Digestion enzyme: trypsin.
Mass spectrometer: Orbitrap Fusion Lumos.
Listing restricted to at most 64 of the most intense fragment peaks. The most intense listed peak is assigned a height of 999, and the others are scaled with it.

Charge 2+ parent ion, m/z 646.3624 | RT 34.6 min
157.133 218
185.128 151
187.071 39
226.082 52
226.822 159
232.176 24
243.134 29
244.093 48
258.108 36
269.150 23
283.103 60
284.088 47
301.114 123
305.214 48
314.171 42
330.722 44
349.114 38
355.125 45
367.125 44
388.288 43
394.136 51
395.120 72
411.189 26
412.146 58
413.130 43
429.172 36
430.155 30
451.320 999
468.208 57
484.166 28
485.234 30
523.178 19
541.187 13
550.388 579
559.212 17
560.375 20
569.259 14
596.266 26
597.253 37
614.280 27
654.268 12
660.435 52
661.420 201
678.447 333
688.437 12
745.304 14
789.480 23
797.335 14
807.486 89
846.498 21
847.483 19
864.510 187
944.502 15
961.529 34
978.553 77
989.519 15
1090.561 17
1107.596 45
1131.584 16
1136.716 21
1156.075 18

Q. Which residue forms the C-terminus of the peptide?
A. It is lysine (K).

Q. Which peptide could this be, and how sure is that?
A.
#1 ALENGEQVK(+304.21) | 99%

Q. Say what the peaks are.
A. 451.320 y1; 550.388 y2; 678.447 y3; 157.133 a2; 661.420 y3-NH3; 864.510 y5; 185.128 b2; 301.114 int ENG; 807.486 y4; 978.553 y6; 283.103 int ENG-H2O; 468.208 b5-NH3; 660.435 y3-H2O; 226.082 int EN-H2O; 244.093 int EN; 305.214 whole tag; 1107.596 y7; 314.171 b3; 187.071 int GE; 597.253 b6-NH3; 258.108 int EQ; 429.172 int NGEQ; 961.529 y6-NH3; 485.234 b5; 430.155 int ENGE; 243.134 int LE; 614.280 b6; 596.266 b6-H2O; 411.189 b4-NH3; 789.480 y4-H2O; 846.498 y5-H2O; 847.483 y5-NH3; 1090.561 y7-NH3

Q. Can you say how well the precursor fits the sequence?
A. By calculation the m/z is 646.3625, which means an error of -0.1 ppm.

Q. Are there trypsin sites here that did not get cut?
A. Zero missed sites.

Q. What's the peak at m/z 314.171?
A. The peak at m/z 314.171 is assigned to b3, which represents the first 3 residues (ALE), charge 1+.